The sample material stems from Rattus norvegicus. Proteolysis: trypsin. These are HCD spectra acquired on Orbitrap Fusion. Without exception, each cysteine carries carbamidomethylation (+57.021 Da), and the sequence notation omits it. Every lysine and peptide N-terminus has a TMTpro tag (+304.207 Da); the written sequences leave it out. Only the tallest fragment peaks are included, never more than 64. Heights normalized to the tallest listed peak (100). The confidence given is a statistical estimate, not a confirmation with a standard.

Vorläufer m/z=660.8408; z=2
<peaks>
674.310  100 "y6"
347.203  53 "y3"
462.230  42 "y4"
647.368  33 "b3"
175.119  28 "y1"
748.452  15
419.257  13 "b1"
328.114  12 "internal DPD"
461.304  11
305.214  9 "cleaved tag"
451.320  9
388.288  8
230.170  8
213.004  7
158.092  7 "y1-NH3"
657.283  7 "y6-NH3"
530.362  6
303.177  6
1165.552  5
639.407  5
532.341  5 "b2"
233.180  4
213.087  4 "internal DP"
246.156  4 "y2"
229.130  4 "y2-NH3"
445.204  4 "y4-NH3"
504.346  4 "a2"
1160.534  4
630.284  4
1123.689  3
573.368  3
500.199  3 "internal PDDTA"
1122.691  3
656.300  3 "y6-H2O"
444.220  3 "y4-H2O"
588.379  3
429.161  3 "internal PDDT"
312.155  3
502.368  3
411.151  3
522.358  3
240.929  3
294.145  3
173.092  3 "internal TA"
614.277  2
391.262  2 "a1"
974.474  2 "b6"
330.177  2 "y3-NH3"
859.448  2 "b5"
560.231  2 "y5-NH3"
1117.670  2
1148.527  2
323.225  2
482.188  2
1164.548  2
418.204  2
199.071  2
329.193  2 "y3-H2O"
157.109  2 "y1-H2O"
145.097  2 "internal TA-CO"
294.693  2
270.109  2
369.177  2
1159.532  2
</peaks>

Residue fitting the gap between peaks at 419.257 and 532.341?
The interval measures 113.084 and matches leucine or isoleucine (L/I), residue mass 113.084.

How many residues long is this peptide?
Length: 9 residues.

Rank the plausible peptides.
#1 NLDPDDTAR: 99%

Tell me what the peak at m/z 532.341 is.
The signal at m/z 532.341 is annotated b2: the first 2 residues (NL), charge 1+.

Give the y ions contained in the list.
y1, y2, y3, y4 and y6.

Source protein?
SH3 and multiple ankyrin repeat domains protein 2 (Shank2, Q9QX74), residues 344 to 352.

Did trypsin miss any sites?
Missed sites: 0.